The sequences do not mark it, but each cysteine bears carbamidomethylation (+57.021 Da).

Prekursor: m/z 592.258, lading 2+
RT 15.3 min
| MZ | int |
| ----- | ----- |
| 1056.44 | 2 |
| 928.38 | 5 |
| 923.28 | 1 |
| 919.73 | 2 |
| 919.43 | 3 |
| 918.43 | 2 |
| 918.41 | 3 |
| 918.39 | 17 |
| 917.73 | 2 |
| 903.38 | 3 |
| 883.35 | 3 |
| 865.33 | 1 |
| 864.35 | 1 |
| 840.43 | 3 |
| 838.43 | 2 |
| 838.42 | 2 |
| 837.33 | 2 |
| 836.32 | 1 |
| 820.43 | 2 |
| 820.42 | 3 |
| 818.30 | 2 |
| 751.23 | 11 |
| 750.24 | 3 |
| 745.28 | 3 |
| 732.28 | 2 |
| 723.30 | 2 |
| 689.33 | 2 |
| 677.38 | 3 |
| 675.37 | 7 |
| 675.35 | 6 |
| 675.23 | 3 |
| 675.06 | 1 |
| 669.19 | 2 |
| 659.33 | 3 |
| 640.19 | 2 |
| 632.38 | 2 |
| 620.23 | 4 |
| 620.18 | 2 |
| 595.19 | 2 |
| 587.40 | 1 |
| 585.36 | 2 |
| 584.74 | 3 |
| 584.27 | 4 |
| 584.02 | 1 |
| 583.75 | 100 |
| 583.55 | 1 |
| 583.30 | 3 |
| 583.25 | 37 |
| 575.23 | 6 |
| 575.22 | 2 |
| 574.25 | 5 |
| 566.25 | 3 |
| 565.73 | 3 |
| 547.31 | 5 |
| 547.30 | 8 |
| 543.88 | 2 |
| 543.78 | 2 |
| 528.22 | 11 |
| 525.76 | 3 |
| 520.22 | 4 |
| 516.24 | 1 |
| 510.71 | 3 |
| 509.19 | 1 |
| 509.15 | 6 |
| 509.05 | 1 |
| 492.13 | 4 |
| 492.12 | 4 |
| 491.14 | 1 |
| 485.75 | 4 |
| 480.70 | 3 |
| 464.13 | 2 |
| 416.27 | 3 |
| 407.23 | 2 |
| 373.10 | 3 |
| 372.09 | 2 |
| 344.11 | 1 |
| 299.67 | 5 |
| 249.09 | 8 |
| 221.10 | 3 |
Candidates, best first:
  QHY[Phospho]QMIQR [98%]
Modified residues: phosphorylation on Y3; Elemental formula: C47H75N16O16PS; Monoisotopic mass: 1182.5005 Da; Bond coverage: 4 of 7
Identified fragments:
b2-17: 249.09
internal Y[Phospho]Q: 372.09
b3-18: 491.14
b3-17: 492.12
b3: 509.15
y7(2+): 528.22
y4: 547.30
precursor-18(2+): 583.25
b4-17: 620.18
internal HY[Phospho]QM: 640.19
y5: 675.35
b5-18: 750.24
y6: 918.39

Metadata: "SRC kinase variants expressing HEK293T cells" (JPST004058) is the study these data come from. The sample was obtained from Homo sapiens. Recorded for this sample: strain: HEK293T; material: cell lysate; extract: TiO2 phosphopeptide enrichment. Protein digestion was performed with trypsin.